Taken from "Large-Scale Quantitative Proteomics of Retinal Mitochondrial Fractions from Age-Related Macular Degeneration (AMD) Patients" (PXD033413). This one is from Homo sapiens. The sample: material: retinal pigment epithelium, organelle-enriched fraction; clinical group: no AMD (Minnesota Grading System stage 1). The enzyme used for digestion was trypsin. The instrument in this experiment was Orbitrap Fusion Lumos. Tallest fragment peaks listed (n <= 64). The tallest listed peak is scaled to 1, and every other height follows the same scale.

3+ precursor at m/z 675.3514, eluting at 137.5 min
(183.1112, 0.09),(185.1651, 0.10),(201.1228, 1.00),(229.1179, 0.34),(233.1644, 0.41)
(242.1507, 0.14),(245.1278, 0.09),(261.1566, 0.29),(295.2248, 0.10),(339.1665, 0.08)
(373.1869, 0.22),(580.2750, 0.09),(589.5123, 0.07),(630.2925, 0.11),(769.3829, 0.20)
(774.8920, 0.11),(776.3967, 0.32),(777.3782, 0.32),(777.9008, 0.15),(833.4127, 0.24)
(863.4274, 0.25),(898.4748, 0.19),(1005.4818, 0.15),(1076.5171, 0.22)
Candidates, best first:
  DILQQVVDHLSPVSTMNK (fairly high)
Modified residues: none
Calculated mass: 2023.0408 Da
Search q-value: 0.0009
Taxon: Homo sapiens
Observed mass: 2023.032 Da
Interpreted peaks: {"a_2+": 201.1228, "b_2+": 229.1179, "internal-LQ": 242.1507, "y_2+": 261.1566, "y_5+": 580.2750, "internal-PVSTMN": 630.2925, "y_14-NH3++": 769.3829, "y_7+": 776.3967, "y_14++": 777.9008, "y_15-NH3++": 833.4127, "y_8+": 863.4274, "y_16++": 898.4748}